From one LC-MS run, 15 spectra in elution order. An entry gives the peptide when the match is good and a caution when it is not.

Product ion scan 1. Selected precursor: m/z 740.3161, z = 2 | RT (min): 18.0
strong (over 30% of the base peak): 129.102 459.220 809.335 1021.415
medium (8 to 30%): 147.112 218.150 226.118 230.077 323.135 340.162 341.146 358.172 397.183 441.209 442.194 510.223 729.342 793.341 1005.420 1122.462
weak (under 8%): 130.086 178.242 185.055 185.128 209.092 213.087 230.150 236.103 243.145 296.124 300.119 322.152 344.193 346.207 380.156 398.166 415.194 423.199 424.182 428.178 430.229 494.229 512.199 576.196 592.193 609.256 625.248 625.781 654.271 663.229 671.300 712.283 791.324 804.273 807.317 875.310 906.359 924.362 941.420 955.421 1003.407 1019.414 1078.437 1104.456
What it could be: {"DNKTPDPSDM[+31.9898]EAK": "90%"}
Modified residues: dioxidation on M10; Formula: C58H94N16O27S; Calculated mass: 1478.6195 Da; Share of listed intensity explained: 71%; Bonds covered: 10 of 12; Observed mass: 1478.618 Da; Order not shown by the fragments: D1-N2, M10-E11
Peak labels:
147.112: y1
218.150: y2
510.223: y4
625.248: y5
712.283: y6
809.335: y7
924.362: y8
1021.415: y9
1122.462: y10
625.781: y11++
230.077: b2
358.172: b3
459.220: b4
671.300: b6
129.102: y1-H2O
130.086: y1-NH3
791.324: y7-H2O
906.359: y8-H2O
1003.407: y9-H2O
1104.456: y10-H2O
340.162: b3-H2O
341.146: b3-NH3
441.209: b4-H2O
442.194: b4-NH3
654.271: b6-NH3
213.087: PD internal
230.150: KT internal
243.145: NK internal
300.119: DPS internal
344.193: NKT internal
512.199: PDPSD internal
592.193: PSDM[+31.9898]E internal
663.229: PSDM[+31.9898]EA internal

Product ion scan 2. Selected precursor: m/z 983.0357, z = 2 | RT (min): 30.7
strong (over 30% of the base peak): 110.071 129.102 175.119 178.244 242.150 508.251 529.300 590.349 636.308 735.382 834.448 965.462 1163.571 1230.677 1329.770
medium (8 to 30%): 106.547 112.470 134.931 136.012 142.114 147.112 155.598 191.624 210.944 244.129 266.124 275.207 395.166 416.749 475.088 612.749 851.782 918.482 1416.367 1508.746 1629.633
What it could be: {"IQEHQVVE[+14.0157]GEVISIDKK": "45%", "IQEHQVVEGE[+14.0157]VISIDKK": "45%"}
These differ only in where the modification sits.
Observed mass: 1964.057 Da
Peak labels, taking the likeliest candidate:
147.112: y1
275.207: y2
590.349: y5
1230.677: y11
1329.770: y12
242.150: b2
508.251: b4
636.308: b5
735.382: b6
834.448: b7
1163.571: b10
129.102: y1-H2O
395.166: QEH internal
110.071: H immonium

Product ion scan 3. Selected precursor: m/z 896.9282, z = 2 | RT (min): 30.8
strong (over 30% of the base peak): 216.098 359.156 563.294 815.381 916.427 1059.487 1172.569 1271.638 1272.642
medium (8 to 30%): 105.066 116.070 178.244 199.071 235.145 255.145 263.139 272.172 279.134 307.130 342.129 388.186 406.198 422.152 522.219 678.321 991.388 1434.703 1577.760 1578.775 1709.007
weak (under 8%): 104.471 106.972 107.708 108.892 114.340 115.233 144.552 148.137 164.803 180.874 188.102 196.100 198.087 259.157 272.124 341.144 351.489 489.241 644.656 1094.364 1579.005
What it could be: {"SQE[+14.0157]YVIE[+14.0157]THDQYPR": "90%"}
Modified residues: methylation on E3 and methylation on E7; Formula: C79H117N21O27; Calculated mass: 1791.8428 Da; Share of listed intensity explained: 82%; Bonds covered: 10 of 13; Observed mass: 1791.842 Da; Order not shown by the fragments: S1-Q2, Q11-Y12, P13-R14
Peak labels:
272.172: y2
563.294: y4
678.321: y5
815.381: y6
916.427: y7
1059.487: y8
1172.569: y9
1271.638: y10
1434.703: y11
1577.760: y12
216.098: b2
359.156: b3
522.219: b4
255.145: y2-NH3
198.087: b2-H2O
199.071: b2-NH3
341.144: b3-H2O
342.129: b3-NH3
188.102: a2
235.145: YV-CO internal
263.139: YV internal
272.124: QE[+14.0157] internal
279.134: E[+14.0157]Y-CO internal
307.130: E[+14.0157]Y internal
388.186: E[+14.0157]YV-H2O internal
406.198: E[+14.0157]YV internal
1272.642: y10 iso1
1578.775: y12 iso1

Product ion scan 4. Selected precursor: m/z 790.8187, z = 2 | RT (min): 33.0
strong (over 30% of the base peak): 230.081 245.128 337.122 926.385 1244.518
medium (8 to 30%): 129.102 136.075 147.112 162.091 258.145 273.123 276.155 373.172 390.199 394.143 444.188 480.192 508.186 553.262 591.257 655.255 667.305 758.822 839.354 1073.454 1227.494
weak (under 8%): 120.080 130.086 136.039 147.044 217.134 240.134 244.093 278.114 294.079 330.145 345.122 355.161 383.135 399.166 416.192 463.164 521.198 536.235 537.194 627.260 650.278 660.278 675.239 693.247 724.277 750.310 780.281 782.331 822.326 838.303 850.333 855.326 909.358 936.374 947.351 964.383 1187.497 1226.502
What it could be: {"[+42.0106]-YMGNFSGDNYNEK": "85%"}
Modified residues: acetylation on the N-terminus; Formula: C68H93N17O25S; Calculated mass: 1579.6249 Da; Share of listed intensity explained: 59%; Bonds covered: 11 of 12; Observed mass: 1579.623 Da; Order not shown by the fragments: Y1-M2
Peak labels:
147.112: y1
276.155: y2
390.199: y3
553.262: y4
667.305: y5
782.331: y6
839.354: y7
926.385: y8
1073.454: y9
1187.497: y10
1244.518: y11
337.122: b2
394.143: b3
508.186: b4
655.255: b5
129.102: y1-H2O
130.086: y1-NH3
258.145: y2-H2O
373.172: y3-NH3
536.235: y4-NH3
650.278: y5-NH3
822.326: y7-NH3
909.358: y8-NH3
1226.502: y11-H2O
1227.494: y11-NH3
724.277: b6-H2O
480.192: a4
627.260: a5
244.093: NE internal
278.114: NY internal
521.198: NYNE internal
120.080: F immonium
136.075: Y immonium

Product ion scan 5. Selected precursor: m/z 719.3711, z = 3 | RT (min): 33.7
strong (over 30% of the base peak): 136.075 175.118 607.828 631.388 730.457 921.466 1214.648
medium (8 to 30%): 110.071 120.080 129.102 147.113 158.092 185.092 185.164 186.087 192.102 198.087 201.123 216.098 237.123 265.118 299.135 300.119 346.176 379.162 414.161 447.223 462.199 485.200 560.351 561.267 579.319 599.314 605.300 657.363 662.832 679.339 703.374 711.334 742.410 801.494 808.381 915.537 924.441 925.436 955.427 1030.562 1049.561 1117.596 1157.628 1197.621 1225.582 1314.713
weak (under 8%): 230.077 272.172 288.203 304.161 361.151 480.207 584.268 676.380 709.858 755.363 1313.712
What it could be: {"YTNTYSIVPSDNAVATVK[+57.0215]R": "70%"}
Observed mass: 2155.091 Da
Peak labels:
175.118: y1
560.351: y4
631.388: y5
730.457: y6
801.494: y7
915.537: y8
1030.562: y9
1117.596: y10
1214.648: y11
607.828: y11++
1313.712: y12
657.363: y12++
265.118: b2
379.162: b3
480.207: b4
158.092: y1-NH3
1197.621: y11-NH3
599.314: y11-NH3++
361.151: b3-H2O
462.199: b4-H2O
924.441: b8-H2O
925.436: b8-NH3
237.123: a2
185.092: PS internal
186.087: NA internal
198.087: TN-H2O internal
201.123: SI internal
216.098: TN internal
230.077: DN internal
300.119: PSD internal
414.161: PSDN internal
485.200: PSDNA internal
584.268: PSDNAV internal
136.075: Y immonium
1314.713: y12 iso1

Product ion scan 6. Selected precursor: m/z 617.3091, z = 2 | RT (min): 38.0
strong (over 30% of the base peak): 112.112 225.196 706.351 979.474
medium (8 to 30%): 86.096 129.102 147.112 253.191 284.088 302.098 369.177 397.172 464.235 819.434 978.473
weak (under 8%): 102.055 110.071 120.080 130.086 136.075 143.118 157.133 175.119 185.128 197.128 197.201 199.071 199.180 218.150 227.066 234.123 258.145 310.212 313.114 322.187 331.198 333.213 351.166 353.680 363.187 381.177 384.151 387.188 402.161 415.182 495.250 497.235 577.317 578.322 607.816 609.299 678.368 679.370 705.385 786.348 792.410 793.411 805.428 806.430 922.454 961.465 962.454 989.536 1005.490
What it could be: {"[+42.0106]-SDGIIPASEFR": "80%"}
Observed mass: 1232.604 Da
Peak labels:
175.119: y1
322.187: y2
609.299: y5
706.351: y6
353.680: y6++
819.434: y7
989.536: y9
302.098: b3
415.182: b4
227.066: b2-H2O
284.088: b3-H2O
397.172: b4-H2O
102.055: a1
387.188: a4
86.096: L/I immonium
120.080: F immonium

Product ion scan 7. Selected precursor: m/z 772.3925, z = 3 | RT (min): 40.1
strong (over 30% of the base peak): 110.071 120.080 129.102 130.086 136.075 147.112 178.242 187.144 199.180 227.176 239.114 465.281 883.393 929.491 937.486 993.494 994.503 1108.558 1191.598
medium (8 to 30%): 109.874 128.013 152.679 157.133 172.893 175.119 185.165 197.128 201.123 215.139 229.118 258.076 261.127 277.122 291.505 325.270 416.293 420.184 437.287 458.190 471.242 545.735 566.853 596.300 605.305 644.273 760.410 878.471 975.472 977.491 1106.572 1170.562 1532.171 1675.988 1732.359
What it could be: {"IITHPNFNGNTLDNDIM[+31.9898]LIK": "85%"}
Modified residues: dioxidation on M17; Formula: C101H163N27O33S; Calculated mass: 2314.1627 Da; Share of listed intensity explained: 67%; Bonds covered: 10 of 19; Source protein: Trypsin (P00761); Position in protein: 78-97; Observed mass: 2314.156 Da; Order not shown by the fragments: T3-H4, P5-N8, N14-M17
Peak labels:
147.112: y1
187.144: y3++
878.471: y7
993.494: y8
1106.572: y9
227.176: b2
465.281: b4
937.486: b8
994.503: b9
1108.558: b10
605.305: b11++
129.102: y1-H2O
130.086: y1-NH3
975.472: y8-H2O
977.491: b9-NH3
1191.598: b11-H2O
596.300: b11-H2O++
199.180: a2
437.287: a4
197.128: IT-H2O internal
201.123: LD-CO internal
215.139: IT internal
229.118: LD internal
239.114: TH internal
277.122: IM[+31.9898] internal
458.190: LDND internal
644.273: PNFNGN internal
110.071: H immonium
120.080: F immonium

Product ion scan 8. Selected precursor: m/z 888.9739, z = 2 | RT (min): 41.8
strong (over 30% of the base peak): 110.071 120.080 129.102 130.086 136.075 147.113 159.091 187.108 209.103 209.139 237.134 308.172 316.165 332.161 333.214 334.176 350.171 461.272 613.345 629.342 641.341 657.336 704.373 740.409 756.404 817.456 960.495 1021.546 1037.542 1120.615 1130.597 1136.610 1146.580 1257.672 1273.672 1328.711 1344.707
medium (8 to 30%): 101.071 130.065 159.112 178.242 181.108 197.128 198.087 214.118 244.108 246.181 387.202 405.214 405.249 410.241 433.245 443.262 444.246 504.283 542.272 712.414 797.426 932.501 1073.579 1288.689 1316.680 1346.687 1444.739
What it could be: {"VSFVAH[+15.9949]VGFLGWQSVK": "65%"}
Observed mass: 1775.933 Da
Peak labels:
147.113: y1
246.181: y2
333.214: y3
461.272: y4
704.373: y6
817.456: y7
1021.546: y9
1120.615: y10
1273.672: y11
1344.707: y12
187.108: b2
334.176: b3
433.245: b4
504.283: b5
657.336: b6
756.404: b7
960.495: b9
1073.579: b10
1130.597: b11
1316.680: b12
1444.739: b13
129.102: y1-H2O
130.086: y1-NH3
443.262: y4-H2O
444.246: y4-NH3
629.342: y5-H2O
316.165: b3-H2O
159.112: a2
405.249: a4
932.501: a9
1288.689: a12
244.108: GW internal
405.214: SFVA internal
101.071: Q immonium
110.071: H immonium
120.080: F immonium
159.091: W immonium

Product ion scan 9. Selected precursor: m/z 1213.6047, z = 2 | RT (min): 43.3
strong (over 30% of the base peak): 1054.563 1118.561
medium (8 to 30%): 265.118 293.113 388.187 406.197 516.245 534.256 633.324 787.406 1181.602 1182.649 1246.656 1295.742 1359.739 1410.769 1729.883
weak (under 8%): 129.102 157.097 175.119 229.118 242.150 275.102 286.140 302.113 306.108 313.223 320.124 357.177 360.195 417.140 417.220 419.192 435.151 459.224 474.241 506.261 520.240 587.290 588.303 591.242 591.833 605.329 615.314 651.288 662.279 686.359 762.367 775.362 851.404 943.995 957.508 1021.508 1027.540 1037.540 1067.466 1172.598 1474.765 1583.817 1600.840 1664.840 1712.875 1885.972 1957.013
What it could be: {"EYLAGVEW[+3.9949]DIKPGITVSM[+15.9949]GGQR": "90%"}
Modified residues: oxidation to kynurenine on W8 and oxidation on M18; Formula: C106H168N28O35S; Calculated mass: 2425.1948 Da; Share of listed intensity explained: 81%; Bonds covered: 15 of 21; Observed mass: 2425.195 Da; Order not shown by the fragments: E1-Y2, A4-G5, G13-I14, T15-V16, S17-M18, G20-Q21
Peak labels:
175.119: y1
360.195: y3
417.220: y4
651.288: y6
851.404: y8
1021.508: y10
1118.561: y11
1246.656: y12
1359.739: y13
1474.765: y14
1664.840: y15
293.113: b2
406.197: b3
534.256: b5
633.324: b6
762.367: b7
1067.466: b9
587.290: y6-CH4SO
686.359: y7-CH4SO
787.406: y8-CH4SO
957.508: y10-CH4SO
1054.563: y11-CH4SO
1295.742: y13-CH4SO
1410.769: y14-CH4SO
1600.840: y15-CH4SO
1729.883: y16-CH4SO
1885.972: y18-CH4SO
1957.013: y19-CH4SO
275.102: b2-H2O
388.187: b3-H2O
459.224: b4-H2O
516.245: b5-H2O
615.314: b6-H2O
265.118: a2
506.261: a5
605.329: a6
1181.602: precursor-CH4SO++
242.150: LAG internal
286.140: GVE internal
357.177: AGVE internal
417.140: EW[+3.9949]D-H2O internal
419.192: VEW[+3.9949] internal
435.151: EW[+3.9949]D internal

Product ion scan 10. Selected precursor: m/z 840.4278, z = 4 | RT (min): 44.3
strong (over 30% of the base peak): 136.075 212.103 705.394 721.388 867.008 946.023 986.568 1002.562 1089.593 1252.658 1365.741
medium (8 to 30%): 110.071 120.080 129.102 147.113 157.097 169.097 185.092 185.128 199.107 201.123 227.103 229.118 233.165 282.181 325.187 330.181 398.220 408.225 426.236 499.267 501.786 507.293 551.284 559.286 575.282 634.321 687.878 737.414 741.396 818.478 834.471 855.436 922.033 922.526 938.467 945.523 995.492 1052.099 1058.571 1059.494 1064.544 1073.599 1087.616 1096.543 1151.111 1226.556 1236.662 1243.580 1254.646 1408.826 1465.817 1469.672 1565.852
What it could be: {"FLHTLENM[+15.9949]GPSPEPNLTVLYSP[+15.9949]ALPEGFKK": "35%", "FLHTLENM[+15.9949]GPSPEPNLTVLYSPALP[+15.9949]EGFKK": "30%"}
These differ only in where the modification sits.
Observed mass: 3357.682 Da
Peak labels, taking the likeliest candidate:
147.113: y1
705.394: y6
818.478: y7
1002.562: y9
501.786: y9++
1089.593: y10
1252.658: y11
1365.741: y12
1565.852: y14
945.523: y17++
1058.571: y19++
398.220: b3
499.267: b4
741.396: b6
855.436: b7
1059.494: b9
1243.580: b11
1469.672: b13
129.102: y1-H2O
938.467: b8-CH4SO
995.492: b9-CH4SO
1226.556: b11-NH3
233.165: a2
282.181: ALP internal
325.187: PNL internal
426.236: PNLT internal
551.284: PEPNL internal
559.286: PEGFK internal
110.071: H immonium
120.080: F immonium
136.075: Y immonium
946.023: y17++ iso1

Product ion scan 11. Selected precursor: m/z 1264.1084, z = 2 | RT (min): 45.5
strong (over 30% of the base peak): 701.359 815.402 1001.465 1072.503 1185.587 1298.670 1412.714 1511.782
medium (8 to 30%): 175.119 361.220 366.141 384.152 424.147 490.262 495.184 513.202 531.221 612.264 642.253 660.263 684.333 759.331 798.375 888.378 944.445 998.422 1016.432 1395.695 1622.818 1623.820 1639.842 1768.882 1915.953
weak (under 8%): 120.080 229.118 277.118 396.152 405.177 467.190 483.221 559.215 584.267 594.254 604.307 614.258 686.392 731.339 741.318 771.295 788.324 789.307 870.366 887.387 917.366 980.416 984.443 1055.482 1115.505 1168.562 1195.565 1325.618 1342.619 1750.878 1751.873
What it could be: {"VETN[-17.0265]GGAFEQVNLLAGENPNESVR": "60%"}
Observed mass: 2526.202 Da
Peak labels:
175.119: y1
361.220: y3
490.262: y4
604.307: y5
701.359: y6
815.402: y7
944.445: y8
1001.465: y9
1072.503: y10
1185.587: y11
1298.670: y12
1412.714: y13
1511.782: y14
1639.842: y15
1768.882: y16
1915.953: y17
229.118: b2
612.264: b7
759.331: b8
888.378: b9
1016.432: b10
1115.505: b11
1342.619: b13
684.333: y6-NH3
798.375: y7-NH3
984.443: y9-NH3
1055.482: y10-NH3
1168.562: y11-NH3
1395.695: y13-NH3
1622.818: y15-NH3
1750.878: y16-H2O
594.254: b7-H2O
741.318: b8-H2O
870.366: b9-H2O
998.422: b10-H2O
584.267: a7
731.339: a8
277.118: FE internal
405.177: FEQ internal
120.080: F immonium
1623.820: y15-NH3 iso1
1751.873: y16-H2O iso1

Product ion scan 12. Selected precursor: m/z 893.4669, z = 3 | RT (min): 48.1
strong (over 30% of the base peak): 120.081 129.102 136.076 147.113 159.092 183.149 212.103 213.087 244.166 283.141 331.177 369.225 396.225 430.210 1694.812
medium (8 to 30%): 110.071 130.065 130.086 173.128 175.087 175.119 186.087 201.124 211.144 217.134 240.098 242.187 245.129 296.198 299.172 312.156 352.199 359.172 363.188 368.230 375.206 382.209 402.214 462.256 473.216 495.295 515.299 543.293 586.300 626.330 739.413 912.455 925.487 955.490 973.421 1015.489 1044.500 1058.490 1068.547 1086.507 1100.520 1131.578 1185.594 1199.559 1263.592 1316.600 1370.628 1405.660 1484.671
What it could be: {"FPNAIVTIKPINGGESFNVW[+31.9898]VSEK": "35%"}
Observed mass: 2677.379 Da
Peak labels:
147.113: y1
363.188: y3
462.256: y4
1370.628: y12
1484.671: y13
1694.812: y15
1068.547: y19++
245.129: b2
359.172: b3
430.210: b4
543.293: b5
129.102: y1-H2O
130.086: y1-NH3
217.134: a2
331.177: a3
402.214: a4
515.299: a5
283.141: PNA internal
299.172: NAI internal
382.209: PING internal
396.225: PNAI internal
495.295: PNAIV internal
120.081: F immonium
159.092: W immonium

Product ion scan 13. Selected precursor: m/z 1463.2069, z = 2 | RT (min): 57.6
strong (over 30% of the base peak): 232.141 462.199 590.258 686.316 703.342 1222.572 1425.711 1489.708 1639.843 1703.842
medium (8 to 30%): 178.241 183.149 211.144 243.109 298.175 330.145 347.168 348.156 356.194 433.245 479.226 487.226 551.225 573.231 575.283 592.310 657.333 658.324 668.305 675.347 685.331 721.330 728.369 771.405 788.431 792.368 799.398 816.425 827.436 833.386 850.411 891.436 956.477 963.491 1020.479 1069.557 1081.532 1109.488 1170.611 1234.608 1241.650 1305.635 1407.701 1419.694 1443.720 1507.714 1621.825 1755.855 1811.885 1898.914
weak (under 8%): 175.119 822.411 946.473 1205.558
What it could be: {"IPSYNQLFSGDPVWATLEVAGLGM[+31.9898]DGR": "20%", "IPSYNQLFSGDPVW[+31.9898]ATLEVAGLGMDGR": "15%"}
These differ only in where the modification sits.
Observed mass: 2924.399 Da
Peak labels, taking the likeliest candidate:
175.119: y1
232.141: y2
347.168: y3
1507.714: y14
1703.842: y16
211.144: b2
298.175: b3
575.283: b5
703.342: b6
816.425: b7
963.491: b8
1222.572: b11
330.145: y3-NH3
1489.708: y14-H2O
685.331: b6-H2O
686.316: b6-NH3
799.398: b7-NH3
946.473: b8-NH3
1205.558: b11-NH3
183.149: a2
675.347: a6
788.431: a7
348.156: PSY internal
356.194: NQL internal
462.199: PSYN internal
590.258: PSYNQ internal

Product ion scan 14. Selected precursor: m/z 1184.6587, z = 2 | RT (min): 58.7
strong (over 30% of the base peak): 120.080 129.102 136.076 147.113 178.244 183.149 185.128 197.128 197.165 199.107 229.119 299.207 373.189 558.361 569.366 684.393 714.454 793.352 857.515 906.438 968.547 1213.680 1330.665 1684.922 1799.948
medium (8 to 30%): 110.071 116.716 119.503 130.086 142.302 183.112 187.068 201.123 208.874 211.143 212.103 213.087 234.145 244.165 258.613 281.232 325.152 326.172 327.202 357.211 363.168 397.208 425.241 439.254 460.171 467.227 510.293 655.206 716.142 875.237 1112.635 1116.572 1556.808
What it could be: {"KILDVDPFQVLDQE[+14.0157]GVGQLIK": "40%"}
Observed mass: 2367.303 Da
Peak labels:
147.113: y1
558.361: y5
714.454: y7
857.515: y8
1213.680: y11
1684.922: y15
1799.948: y16
569.366: b5
684.393: b6
129.102: y1-H2O
130.086: y1-NH3
968.547: y9-NH3
373.189: PFQ internal
120.080: F immonium

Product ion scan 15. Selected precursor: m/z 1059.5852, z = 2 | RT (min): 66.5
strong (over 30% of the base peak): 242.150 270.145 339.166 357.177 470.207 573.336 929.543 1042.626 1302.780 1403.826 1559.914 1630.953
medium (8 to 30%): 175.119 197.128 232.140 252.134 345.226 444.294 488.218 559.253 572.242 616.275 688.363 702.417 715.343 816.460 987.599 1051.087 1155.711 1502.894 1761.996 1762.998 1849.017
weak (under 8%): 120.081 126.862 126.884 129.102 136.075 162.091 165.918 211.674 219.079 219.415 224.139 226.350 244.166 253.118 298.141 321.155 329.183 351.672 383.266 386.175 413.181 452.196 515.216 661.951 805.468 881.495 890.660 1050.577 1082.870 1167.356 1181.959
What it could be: {"[+42.0106]-NLSMAGVTFIIIKDEVLGR": "90%"}
Modified residues: acetylation on the N-terminus; Formula: C95H160N24O28S; Calculated mass: 2117.1555 Da; Share of listed intensity explained: 83%; Bonds covered: 17 of 18; Source protein: Phosphoserine aminotransferase (serC, A0A2D3L5L3); Position in protein: 191-209; Observed mass: 2117.156 Da; Order not shown by the fragments: N1-L2
Peak labels:
175.119: y1
232.140: y2
345.226: y3
444.294: y4
573.336: y5
688.363: y6
816.460: y7
929.543: y8
1042.626: y9
1155.711: y10
1302.780: y11
1403.826: y12
702.417: y12++
1502.894: y13
1559.914: y14
1630.953: y15
1761.996: y16
881.495: y16++
1849.017: y17
270.145: b2
357.177: b3
488.218: b4
559.253: b5
616.275: b6
715.343: b7
252.134: b2-H2O
253.118: b2-NH3
339.166: b3-H2O
470.207: b4-H2O
242.150: a2
329.183: a3
1050.577: precursor-H2O++
219.079: SM internal
120.081: F immonium
1051.087: precursor-H2O++ iso1
1762.998: y16 iso1

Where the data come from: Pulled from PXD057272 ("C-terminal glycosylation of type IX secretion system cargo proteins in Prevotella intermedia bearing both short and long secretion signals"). The sample was obtained from Prevotella intermedia ATCC 25611 = DSM 20706. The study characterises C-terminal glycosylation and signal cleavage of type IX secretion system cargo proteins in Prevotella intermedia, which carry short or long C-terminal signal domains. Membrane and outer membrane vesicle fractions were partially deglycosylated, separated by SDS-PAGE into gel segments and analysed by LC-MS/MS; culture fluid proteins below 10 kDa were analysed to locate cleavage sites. Sample details: strain: ATCC 25611; medium: brain-heart infusion and tryptic soy broth with hemin, vitamin K and cysteine; time: 24 h growth. Proteins were subjected to digestion with trypsin. The mass spectrometer was Orbitrap Fusion Lumos.